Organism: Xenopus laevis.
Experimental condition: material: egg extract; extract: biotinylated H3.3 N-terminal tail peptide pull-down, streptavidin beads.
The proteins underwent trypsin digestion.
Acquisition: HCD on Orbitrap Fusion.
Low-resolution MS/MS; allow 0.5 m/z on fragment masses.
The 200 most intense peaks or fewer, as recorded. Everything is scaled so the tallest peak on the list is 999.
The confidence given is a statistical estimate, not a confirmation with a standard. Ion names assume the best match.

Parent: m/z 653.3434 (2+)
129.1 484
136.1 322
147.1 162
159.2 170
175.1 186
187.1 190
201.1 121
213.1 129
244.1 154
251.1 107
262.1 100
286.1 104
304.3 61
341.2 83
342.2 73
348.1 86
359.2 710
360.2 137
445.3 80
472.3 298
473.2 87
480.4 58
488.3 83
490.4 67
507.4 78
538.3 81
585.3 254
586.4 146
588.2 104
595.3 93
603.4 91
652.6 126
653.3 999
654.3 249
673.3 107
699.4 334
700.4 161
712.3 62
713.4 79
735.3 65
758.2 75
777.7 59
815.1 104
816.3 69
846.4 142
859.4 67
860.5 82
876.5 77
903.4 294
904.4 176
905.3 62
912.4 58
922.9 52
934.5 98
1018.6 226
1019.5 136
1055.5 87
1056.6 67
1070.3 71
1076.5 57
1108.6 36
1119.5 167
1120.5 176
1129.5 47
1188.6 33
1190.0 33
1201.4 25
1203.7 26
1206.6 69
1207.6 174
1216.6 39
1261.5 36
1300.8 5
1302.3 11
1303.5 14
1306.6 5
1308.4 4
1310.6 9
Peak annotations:
159.2 → a2
175.1 → y1
187.1 → b2
244.1 → y2-H2O
262.1 → y2
341.2 → y3-H2O or y6-H2O++
359.2 → y3
360.2 → y3 isotope
472.3 → y4
473.2 → y4 isotope
585.3 → y5
699.4 → y6
700.4 → y6 isotope
846.4 → y7
903.4 → y8
904.4 → y8 isotope
1018.6 → y9
1019.5 → y9 isotope
1119.5 → y10
1188.6 → y11-H2O
1206.6 → y11
ID: VSTDGFNLLPSR (very high, 99%)
Modified residues: none | Chemical formula: C57H92N16O19 | Precursor error: -0.2 ppm | Explained intensity: 41% | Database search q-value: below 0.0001 | Species: Xenopus laevis | Precursor neutral mass: 1304.672 Da